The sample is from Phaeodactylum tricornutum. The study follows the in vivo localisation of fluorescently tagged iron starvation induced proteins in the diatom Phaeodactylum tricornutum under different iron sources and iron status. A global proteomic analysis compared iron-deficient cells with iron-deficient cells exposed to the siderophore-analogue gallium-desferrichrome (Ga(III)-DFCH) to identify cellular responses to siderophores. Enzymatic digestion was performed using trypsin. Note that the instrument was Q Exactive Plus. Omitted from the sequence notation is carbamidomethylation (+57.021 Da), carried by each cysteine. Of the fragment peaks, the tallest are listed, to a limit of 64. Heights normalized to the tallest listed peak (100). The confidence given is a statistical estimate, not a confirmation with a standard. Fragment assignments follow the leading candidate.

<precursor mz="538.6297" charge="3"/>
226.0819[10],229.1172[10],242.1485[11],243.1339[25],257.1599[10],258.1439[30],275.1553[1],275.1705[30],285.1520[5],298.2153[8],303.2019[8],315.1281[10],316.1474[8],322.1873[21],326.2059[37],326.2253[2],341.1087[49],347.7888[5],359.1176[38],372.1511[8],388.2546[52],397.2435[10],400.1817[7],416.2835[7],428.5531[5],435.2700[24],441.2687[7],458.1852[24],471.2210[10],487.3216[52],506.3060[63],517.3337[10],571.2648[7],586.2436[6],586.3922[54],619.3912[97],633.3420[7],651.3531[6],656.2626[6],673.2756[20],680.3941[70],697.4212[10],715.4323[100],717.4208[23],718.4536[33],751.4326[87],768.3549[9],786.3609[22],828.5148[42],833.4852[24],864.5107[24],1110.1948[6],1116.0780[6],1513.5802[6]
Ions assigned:
y_2+	275.1705
y_3+	388.2546
y_4+	487.3216
y_5+	586.3922
y_6+	715.4323
y_7+	828.5148
b_3+	315.1281
b_4+	372.1511
b_5+	471.2210
b_6+	586.2436
b_7+	673.2756
b_8+	786.3609
y_2-H2O+	257.1599
y_2-NH3+	258.1439
y_6-H2O+	697.4212
y_9-NH3++	506.3060
b_8-H2O+	768.3549
int. EV	229.1172
int. LQ	242.1485
int. LE	243.1339
int. DSL	316.1474
int. QGVD	400.1817
int. LEVV	441.2687
Candidate sequences: {"DAQGVDSLLEVVLQK": "99%"}
Molecular formula: C70H120N18O25; Bond coverage: 11 of 14; Source protein: Aspartate kinase (PTTT1_LOCUS14574, A0A8J9T2L8); Position in protein: 94-108; Taxon: Phaeodactylum tricornutum; Order taken from the database: D1-Q3, Q14-K15